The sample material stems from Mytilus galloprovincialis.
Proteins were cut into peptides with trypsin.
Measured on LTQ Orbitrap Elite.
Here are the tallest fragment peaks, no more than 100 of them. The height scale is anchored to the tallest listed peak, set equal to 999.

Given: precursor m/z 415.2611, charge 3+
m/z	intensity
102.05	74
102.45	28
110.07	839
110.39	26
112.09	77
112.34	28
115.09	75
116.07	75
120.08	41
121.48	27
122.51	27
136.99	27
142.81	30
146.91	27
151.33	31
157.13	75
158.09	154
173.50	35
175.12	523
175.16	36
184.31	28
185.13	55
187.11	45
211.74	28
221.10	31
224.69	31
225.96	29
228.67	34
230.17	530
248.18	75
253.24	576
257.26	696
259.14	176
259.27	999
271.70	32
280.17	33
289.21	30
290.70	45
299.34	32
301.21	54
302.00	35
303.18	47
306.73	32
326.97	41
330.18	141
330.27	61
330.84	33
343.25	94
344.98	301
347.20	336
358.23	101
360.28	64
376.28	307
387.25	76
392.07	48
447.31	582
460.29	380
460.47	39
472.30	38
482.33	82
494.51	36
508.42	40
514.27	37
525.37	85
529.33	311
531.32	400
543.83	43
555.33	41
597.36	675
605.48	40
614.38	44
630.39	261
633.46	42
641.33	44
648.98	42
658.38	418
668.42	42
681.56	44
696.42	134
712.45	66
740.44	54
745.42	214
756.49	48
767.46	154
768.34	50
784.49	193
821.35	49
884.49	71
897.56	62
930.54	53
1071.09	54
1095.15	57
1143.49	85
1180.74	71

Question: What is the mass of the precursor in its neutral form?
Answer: With 1.00728 as the proton mass, (m/z − 1.00728) × 3 = 1242.761 Da.

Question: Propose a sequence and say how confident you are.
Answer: [TMT6plex]-LRDVAIATR, probability 0.99

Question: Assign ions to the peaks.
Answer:
- y(1), 175.12
- y(3), 347.20
- y(4), 460.29
- y(5), 531.32
- y(6), 630.39
- y(7), 745.42
- b(1), 343.25
- b(3), 614.38
- b(5), 784.49
- b(6), 897.56
- y(1)-NH3, 158.09
- y(2)-NH3, 259.14
- y(3)-NH3, 330.18
- y(8)-NH3, 884.49
- b(2)-NH3, 482.33
- b(3)-NH3, 597.36
- b(4)-NH3, 696.42
- b(5)-NH3, 767.46
- a(5), 756.49
- imm(R-NH3), 112.09
- whole tag, 230.17

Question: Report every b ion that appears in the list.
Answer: b1, b3, b5 and b6.

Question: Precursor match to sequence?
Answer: The deviation from the calculated m/z of 415.2610 is +0.3 ppm.

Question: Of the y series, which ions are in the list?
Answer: y1, y3, y4, y5, y6 and y7.